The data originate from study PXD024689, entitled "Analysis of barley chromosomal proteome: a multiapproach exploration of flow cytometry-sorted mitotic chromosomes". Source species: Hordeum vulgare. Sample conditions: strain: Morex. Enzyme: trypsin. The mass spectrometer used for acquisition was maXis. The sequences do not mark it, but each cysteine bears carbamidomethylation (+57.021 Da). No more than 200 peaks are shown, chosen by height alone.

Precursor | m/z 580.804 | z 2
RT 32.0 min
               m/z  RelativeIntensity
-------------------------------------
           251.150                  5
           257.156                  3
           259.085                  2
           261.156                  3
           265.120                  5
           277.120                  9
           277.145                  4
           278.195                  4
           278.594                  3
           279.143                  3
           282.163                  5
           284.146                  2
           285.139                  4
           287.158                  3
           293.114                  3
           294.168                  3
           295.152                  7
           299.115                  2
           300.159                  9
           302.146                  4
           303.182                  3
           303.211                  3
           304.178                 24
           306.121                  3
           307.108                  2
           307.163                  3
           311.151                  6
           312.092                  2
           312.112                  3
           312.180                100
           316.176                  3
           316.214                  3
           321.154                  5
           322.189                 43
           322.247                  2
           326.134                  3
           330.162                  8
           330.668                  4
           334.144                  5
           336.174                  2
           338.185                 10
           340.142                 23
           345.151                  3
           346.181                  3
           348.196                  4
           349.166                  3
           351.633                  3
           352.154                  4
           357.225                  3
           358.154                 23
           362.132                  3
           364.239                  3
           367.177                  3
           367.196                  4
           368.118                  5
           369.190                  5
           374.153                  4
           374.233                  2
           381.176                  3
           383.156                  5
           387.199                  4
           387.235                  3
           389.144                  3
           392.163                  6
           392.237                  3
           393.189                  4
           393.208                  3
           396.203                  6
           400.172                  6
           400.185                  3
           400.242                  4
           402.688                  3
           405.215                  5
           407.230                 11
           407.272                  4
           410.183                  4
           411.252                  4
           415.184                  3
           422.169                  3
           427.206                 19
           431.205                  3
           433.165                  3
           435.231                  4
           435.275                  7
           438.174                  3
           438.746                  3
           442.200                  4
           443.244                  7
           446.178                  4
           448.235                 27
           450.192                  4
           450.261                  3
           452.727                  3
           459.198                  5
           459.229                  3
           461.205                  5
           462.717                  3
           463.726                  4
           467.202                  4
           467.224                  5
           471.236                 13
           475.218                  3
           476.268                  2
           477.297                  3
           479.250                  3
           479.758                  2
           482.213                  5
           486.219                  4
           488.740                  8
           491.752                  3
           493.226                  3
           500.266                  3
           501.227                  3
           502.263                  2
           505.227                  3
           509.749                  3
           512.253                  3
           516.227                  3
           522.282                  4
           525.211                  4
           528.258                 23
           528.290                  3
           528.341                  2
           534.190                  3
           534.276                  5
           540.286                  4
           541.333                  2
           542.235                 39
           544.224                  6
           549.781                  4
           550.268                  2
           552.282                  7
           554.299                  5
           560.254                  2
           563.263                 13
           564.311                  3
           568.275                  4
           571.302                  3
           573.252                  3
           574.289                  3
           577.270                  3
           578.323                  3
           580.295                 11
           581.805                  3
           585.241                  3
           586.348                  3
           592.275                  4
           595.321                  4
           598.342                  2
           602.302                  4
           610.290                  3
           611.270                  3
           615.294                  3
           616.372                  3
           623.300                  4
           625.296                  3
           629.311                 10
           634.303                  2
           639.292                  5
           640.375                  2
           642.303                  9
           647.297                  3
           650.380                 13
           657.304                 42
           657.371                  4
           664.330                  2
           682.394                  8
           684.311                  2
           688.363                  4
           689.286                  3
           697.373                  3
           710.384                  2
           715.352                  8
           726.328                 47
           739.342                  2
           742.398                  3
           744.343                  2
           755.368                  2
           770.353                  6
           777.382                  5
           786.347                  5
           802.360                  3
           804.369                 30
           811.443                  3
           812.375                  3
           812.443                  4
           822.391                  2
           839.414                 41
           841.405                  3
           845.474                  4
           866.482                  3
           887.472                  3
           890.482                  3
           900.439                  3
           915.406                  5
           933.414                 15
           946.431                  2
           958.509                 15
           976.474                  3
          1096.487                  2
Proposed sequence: ALHLYDCLR, probability 0.99
PTMs: only the fixed ones
Molecular formula: C51H81N15O14S
Monoisotopic mass: 1159.5808 Da
Matched intensity: 18%
Bond coverage: 5 of 8
Observed mass: 1159.593 Da
Fragment assignments: 726.328 [y5] | 322.189 [b3] | 839.414 [y6] | 448.235 [y3] | 304.178 [b3-18] | 563.263 [y4] | 488.740 [y7(2+)] | 435.275 [b4] | 976.474 [y7] | 364.239 [internal LHL] | 431.205 [y3-17] | 598.342 [b5] | 822.391 [y6-17]